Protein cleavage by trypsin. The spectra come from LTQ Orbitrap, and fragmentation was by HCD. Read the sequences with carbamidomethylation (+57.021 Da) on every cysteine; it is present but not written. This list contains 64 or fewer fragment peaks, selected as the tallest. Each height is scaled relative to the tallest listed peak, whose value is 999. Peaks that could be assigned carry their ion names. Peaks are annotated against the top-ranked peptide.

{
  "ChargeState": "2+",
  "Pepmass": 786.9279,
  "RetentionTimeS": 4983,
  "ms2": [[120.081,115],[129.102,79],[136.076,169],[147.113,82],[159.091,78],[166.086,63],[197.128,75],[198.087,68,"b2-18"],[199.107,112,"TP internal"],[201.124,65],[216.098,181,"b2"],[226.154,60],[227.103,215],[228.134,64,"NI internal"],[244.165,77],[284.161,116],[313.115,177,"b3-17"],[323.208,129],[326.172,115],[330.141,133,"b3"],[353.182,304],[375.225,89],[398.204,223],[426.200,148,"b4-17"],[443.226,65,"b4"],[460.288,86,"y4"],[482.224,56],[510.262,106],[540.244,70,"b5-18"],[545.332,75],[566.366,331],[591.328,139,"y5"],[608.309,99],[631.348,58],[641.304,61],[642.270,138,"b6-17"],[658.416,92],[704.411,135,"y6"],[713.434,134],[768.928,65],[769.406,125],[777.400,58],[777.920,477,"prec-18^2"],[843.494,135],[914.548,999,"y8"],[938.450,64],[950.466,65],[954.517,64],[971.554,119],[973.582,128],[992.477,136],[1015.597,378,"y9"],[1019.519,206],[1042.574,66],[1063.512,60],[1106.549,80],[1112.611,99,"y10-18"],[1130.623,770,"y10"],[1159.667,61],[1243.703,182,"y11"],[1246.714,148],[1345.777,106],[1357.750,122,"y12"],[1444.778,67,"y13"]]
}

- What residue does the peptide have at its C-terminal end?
  R (arginine).

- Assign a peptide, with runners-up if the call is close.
  1) QSNIDTPIIMLTAR: 0.99

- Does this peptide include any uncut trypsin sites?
  None.

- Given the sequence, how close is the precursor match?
  The calculated m/z comes out at 786.9243, for an error of +4.5 ppm.